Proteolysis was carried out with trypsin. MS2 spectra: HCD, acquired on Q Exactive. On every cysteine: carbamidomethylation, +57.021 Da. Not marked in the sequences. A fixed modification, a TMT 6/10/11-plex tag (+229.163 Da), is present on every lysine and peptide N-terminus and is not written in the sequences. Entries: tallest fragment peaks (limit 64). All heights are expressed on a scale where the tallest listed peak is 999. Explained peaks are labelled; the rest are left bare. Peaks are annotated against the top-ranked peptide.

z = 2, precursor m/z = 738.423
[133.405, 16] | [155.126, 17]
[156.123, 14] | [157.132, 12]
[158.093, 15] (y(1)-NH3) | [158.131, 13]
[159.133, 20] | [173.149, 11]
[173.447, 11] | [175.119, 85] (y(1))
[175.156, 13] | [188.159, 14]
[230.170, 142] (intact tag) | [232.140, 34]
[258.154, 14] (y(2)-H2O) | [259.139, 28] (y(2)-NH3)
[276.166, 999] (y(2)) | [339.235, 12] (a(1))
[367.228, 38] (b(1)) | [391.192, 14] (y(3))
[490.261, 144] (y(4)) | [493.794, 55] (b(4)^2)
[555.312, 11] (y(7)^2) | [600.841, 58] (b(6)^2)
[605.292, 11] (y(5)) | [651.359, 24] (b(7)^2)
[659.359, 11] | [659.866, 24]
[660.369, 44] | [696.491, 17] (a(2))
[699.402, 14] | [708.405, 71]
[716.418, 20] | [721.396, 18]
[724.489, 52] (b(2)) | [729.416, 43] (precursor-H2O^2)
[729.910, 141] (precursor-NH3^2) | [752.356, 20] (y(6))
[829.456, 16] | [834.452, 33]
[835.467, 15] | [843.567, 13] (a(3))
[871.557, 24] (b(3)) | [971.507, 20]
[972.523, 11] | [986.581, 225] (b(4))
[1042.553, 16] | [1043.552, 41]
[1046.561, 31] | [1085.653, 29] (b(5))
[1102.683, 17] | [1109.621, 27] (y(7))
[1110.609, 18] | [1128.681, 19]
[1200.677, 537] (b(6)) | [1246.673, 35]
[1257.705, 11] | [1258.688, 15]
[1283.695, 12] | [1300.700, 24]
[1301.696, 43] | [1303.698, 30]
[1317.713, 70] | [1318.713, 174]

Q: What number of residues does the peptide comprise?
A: Peptide length = 8 residues.

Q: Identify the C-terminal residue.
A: Arginine [R].

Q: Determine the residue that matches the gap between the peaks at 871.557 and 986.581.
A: A difference of 115.024 is observed; it matches aspartate (D), residue mass 115.027.

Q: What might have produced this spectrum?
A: HKFDVDTR (high, 99%)

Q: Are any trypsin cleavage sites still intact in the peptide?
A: 1 left uncut: after K2.